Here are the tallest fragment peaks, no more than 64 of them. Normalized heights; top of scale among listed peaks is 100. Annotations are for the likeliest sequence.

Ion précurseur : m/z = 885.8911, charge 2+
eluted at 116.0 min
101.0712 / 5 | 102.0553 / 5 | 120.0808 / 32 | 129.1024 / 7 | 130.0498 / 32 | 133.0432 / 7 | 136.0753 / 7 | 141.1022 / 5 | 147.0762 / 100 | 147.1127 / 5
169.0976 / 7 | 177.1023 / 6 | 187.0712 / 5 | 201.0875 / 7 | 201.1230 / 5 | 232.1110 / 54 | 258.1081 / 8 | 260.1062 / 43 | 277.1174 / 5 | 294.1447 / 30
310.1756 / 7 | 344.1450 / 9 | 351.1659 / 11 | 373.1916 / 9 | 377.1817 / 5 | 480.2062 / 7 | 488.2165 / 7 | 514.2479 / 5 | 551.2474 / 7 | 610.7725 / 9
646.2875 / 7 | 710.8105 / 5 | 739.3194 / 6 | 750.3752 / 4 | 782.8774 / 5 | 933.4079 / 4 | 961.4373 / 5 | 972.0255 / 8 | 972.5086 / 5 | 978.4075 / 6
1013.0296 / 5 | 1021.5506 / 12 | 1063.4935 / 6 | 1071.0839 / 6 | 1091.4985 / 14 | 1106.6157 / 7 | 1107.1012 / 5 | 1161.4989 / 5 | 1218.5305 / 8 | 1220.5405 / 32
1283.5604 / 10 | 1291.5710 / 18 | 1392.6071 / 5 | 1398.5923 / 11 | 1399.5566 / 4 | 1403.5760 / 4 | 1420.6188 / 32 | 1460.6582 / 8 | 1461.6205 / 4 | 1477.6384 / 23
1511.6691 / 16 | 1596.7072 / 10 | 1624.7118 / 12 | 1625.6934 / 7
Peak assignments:
| m/z | ion |
|---|---|
| 147.0762 | y1 +Q |
| 294.1447 | y2 +F |
| 351.1659 | y3 +G |
| 480.2062 | y4 +E |
| 551.2474 | y5 +A |
| 1283.5604 | y11 |
| 1398.5923 | y12 +D |
| 1511.6691 | y13 +L |
| 260.1062 | b2 +C[Carbamidomethyl]V |
| 373.1916 | b3 +L |
| 488.2165 | b4 +D |
| 978.4075 | b8 |
| 1091.4985 | b9 +L |
| 1220.5405 | b10 +E |
| 610.7725 | b10²⁺ |
| 1291.5710 | b11 +A |
| 646.2875 | b11²⁺ |
| 1420.6188 | b12 +E |
| 710.8105 | b12²⁺ |
| 1477.6384 | b13 +G |
| 739.3194 | b13²⁺ |
| 1624.7118 | b14 +F |
| 130.0498 | y1-NH3 |
| 277.1174 | y2-NH3 |
| 1403.5760 | b12-NH3 |
| 133.0432 | a1 |
| 232.1110 | a2 |
| 1063.4935 | a9 |
| 1596.7072 | a14 |
| 187.0712 | internal-EG |
| 201.0875 | internal-EA |
| 201.1230 | internal-SL |
| 258.1081 | internal-AEG |
| 101.0712 | immonium Q |
| 102.0553 | immonium E |
| 120.0808 | immonium F |
Candidate sequences:
- C[Carbamidomethyl]VLDSC[Carbamidomethyl]RSLEAEGFQ - 0.99
Mods: carbamidomethylation on C1 and carbamidomethylation on C6 | Mass error: -2.0 ppm | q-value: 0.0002 | Taxon: Homo sapiens | Observed mass: 1769.768 Da | Cleavage: one end was not made by the enzyme | Order not fixed by the main ion series: C1-V2, S5-S8

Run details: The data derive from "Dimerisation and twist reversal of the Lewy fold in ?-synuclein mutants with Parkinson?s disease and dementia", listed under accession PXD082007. The sample originates from Homo sapiens. Experimental condition: material: brain; extract: sarkosyl-insoluble fraction; method: label-free LC-MS/MS, Q Exactive Plus. The protease used was trypsin. Fragmentation was carried out by HCD.